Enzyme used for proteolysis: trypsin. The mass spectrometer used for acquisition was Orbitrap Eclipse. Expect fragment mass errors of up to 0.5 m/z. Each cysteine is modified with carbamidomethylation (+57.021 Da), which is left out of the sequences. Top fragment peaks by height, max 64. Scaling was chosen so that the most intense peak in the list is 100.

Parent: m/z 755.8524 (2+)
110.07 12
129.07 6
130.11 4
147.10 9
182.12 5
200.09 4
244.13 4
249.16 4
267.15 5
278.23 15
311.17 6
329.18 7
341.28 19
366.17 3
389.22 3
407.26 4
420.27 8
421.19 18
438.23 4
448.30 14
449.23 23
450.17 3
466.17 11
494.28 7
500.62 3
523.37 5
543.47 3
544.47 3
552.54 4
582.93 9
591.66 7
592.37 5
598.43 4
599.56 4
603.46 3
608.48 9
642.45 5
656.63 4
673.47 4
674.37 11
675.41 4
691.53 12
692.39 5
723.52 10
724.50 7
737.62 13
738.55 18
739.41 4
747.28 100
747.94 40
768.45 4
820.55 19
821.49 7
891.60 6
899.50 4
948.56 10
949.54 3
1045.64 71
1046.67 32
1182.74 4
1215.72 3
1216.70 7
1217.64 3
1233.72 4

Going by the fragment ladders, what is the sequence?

The neutral mass of the precursor (m/z 755.8524, 2+) is 1509.690 Da.

y series read C-terminus first; origin at water plus a proton (19.018):
y1 147.10: +128.08 = K/Q
y2 278.23: +131.13 = M
y3 407.26: +129.03 = E
y4 494.28: +87.02 = S
y6 723.52: +229.24 = a mass that would fit D + N, or K/Q + T
y7 820.55: +97.03 = P
y8 891.60: +71.05 = A
y9 948.56: +56.96 = G
y10 1045.64: +97.08 = P
y11 1182.74: +137.10 = H
End of the y ladder to MH+: 327.96 = a gap, left open

b-ion series, N-terminus onward, starting at 1.007 (a proton):
b2 200.09: +199.08 = a mass that would fit A + K/Q
b3 329.18: +129.09 = E
b4 466.17: +136.99 = H
b? 691.53: +225.36 = a mass that would fit K/Q + P
b? 1233.72: +542.19 = a gap, left open
Beyond the last b ion, up to the whole peptide (MH+, less water): 258.97 = a mass that would fit C(+57.02) + V, or K/Q + M

Combined: [gap 199.08]EHPGAP[gap 229.24]SEM(K/Q). These steps give only the mass of each gap.

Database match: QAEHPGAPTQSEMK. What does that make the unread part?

199.08: QA, 199.096 by calculation
229.24: TQ, 229.106 by calculation
Its calculated mass is 1509.688 Da, and the precursor gives 1509.690.

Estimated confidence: 99%
What each peak is: 747.28 -> p-H2O++, 1045.64 -> y10, 1046.67 -> y10 M+1, 449.23 -> b4-NH3, 820.55 -> y7, 278.23 -> y2, 448.30 -> b4-H2O, 110.07 -> immonium H, 691.53 -> b7, 674.37 -> b7-NH3, 466.17 -> b4, 948.56 -> y9, 723.52 -> y6, 608.48 -> b12-H2O++, 582.93 -> y11-H2O++, 147.10 -> y1, 494.28 -> y4, 821.49 -> y7 M+1, 329.18 -> b3, 1216.70 -> b12-NH3, 891.60 -> y8, 311.17 -> b3-H2O, 182.12 -> b2-H2O, 592.37 -> a6, 523.37 -> y10++, 692.39 -> b7 M+1, 1233.72 -> b12, 656.63 -> y12++, 407.26 -> y3, 1182.74 -> y11, 438.23 -> a4, 200.09 -> b2, 675.41 -> b7-NH3 M+1, 673.47 -> b7-H2O, 949.54 -> y9 M+1, 603.46 -> b6-NH3, 450.17 -> b4-NH3 M+1, 1217.64 -> b12-NH3 M+1, 1215.72 -> b12-H2O, 389.22 -> y3-H2O